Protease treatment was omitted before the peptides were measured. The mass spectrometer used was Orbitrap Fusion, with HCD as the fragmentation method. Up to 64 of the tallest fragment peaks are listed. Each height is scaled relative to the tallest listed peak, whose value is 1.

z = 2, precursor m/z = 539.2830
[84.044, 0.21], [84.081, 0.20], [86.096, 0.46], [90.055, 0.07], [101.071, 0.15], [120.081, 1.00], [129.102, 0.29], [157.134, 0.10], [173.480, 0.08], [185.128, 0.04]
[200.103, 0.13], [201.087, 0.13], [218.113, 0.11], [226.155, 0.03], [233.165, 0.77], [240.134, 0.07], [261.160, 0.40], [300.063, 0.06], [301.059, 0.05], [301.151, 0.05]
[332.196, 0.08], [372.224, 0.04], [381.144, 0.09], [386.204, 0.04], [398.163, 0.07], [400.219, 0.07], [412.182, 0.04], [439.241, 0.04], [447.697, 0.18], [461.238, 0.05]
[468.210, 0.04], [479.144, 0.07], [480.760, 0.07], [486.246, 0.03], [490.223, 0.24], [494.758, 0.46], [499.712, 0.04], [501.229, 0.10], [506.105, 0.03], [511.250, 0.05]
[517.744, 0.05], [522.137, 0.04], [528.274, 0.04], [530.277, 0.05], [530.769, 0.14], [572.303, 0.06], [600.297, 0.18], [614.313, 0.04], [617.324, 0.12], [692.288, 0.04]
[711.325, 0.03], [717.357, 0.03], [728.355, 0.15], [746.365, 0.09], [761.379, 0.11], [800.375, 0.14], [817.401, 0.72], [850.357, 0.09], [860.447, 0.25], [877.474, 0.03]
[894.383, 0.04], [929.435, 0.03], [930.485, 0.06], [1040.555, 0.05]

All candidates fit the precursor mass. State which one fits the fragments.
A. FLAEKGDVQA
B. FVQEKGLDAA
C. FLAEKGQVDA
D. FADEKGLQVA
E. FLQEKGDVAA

A. Matched b and y ions per candidate: 12 for A, 3 for B, 9 for C, 4 for D and 5 for E.

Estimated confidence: 99%
Annotation: Imm-E-H2O (84.044), Imm-K-NH3 (84.081), Imm-L/I (86.096), y1 (90.055), Imm-Q (101.071), Imm-F (120.081), int LA-CO (157.134), int LA (185.128), y2-H2O (200.103), y2-NH3 (201.087), y2 (218.113), a2 (233.165), b2 (261.160), int KGD (301.151), b3 (332.196), int AEKG (386.204), int KGDV (400.219), b4 (461.238), b9-NH3^2+ (486.246), b9^2+ (494.758), prec-H2O^2+ (530.277), prec-NH3^2+ (530.769), b5-NH3 (572.303), y6-NH3 (600.297), y6 (617.324), y7-H2O (728.355), y7 (746.365), b7 (761.379), y8-NH3 (800.375), y8 (817.401), b8 (860.447), y9 (930.485)